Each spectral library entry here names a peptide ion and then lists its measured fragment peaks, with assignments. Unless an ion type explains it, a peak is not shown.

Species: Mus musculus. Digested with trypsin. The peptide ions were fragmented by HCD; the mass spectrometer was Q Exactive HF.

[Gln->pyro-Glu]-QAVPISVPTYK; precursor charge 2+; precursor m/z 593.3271
129.102, 34 "y1-18"
130.086, 16 "y1-17"
136.075, 31 "Y immonium"
147.112, 35 "y1"
155.081, 8 "a2"
254.149, 8 "a3"
280.165, 18 "internal-PIS-18"
298.176, 19 "internal-PIS"
310.175, 22 "y2"
362.172, 5 "b4-17"
411.223, 7 "y3"
452.758, 16 "y8^2+"
508.275, 100 "y4"
607.345, 10 "y5"
694.374, 61 "y6"
807.459, 28 "y7"
904.505, 13 "y8"
Certainty: 0.99

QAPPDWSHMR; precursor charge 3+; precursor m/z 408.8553
158.092, 17 "y1-17"
159.091, 86 "W immonium"
172.108, 27 "a2"
175.118, 100 "y1"
182.093, 35 "b2-18"
222.112, 14 "y3^2+"
306.159, 33 "y2"
310.138, 36 "y7^3+"
350.153, 13 "y5-17^2+"
356.137, 12 "internal-SHM"
443.215, 34 "y3"
464.706, 47 "y7^2+"
491.225, 15 "b5-18"
513.234, 31 "y8^2+"
530.248, 62 "y4"
716.327, 69 "y5"
831.352, 53 "y6"
928.401, 43 "y7"
Certainty: 0.99

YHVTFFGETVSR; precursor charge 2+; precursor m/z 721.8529
120.081, 11 "F immonium"
136.075, 13 "Y immonium"
158.091, 1 "y1-17"
175.118, 14 "y1"
201.123, 2 "internal-VT"
209.139, 11 "internal-HV-28"
231.114, 4 "internal-TF-18"
237.135, 11 "internal-HV"
245.125, 1 "y2-17"
249.122, 1 "internal-TF"
273.133, 21 "a2"
301.128, 100 "b2"
382.186, 2 "b3-18"
400.196, 25 "b3"
462.262, 6 "y4"
483.232, 2 "b4-18"
630.299, 1 "b5-18"
640.321, 2 "y11^2+"
648.328, 9 "y6"
942.464, 14 "y8"
1025.495, 1 "y9-18"
1043.511, 49 "y9"
1124.571, 2 "y10-18"
1142.581, 45 "y10"
Certainty: 0.99